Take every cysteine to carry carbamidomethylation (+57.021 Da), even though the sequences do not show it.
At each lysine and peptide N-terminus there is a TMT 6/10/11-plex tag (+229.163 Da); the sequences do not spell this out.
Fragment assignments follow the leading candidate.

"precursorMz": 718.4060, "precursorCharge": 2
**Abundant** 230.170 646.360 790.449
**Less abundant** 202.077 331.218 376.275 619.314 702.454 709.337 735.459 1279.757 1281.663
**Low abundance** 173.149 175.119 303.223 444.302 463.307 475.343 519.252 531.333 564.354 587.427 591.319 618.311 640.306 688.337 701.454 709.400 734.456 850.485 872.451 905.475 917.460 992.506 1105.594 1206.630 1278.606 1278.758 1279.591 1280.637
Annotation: 230.17: whole tag, 303.22: a1, 331.22: b1, 376.28: y1, 444.30: b2, 463.31: y2, 531.33: b3, 564.35: y3, 646.36: b4, 709.40: parent-H2O++, 790.45: y5, 872.45: b6, 905.48: y6, 992.51: y7, 1105.59: y8
Candidate sequences:
- TLSDPETSK: very high, 99%
Modifications: only the fixed ones | Chemical formula: C56[13C]8H108N12[15N]2O22 | Calculated mass: 1434.7972 Da | Precursor mass error: +0.2 ppm | Backbone bonds with an ion: 7 of 8 | Observed mass: 1434.797 Da | Peptide ends: one end was not made by the enzyme | Residues whose order the peaks leave open: P5-E6

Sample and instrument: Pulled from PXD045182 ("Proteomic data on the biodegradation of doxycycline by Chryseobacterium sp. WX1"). Organism: Chryseobacterium sp. P567. Experimental condition: strain: WX1; material: cells; time: 24 h; medium: doxycycline degradation medium. The proteins were cleaved with trypsin. Spectra from Orbitrap Exploris 480, fragmentation method HCD.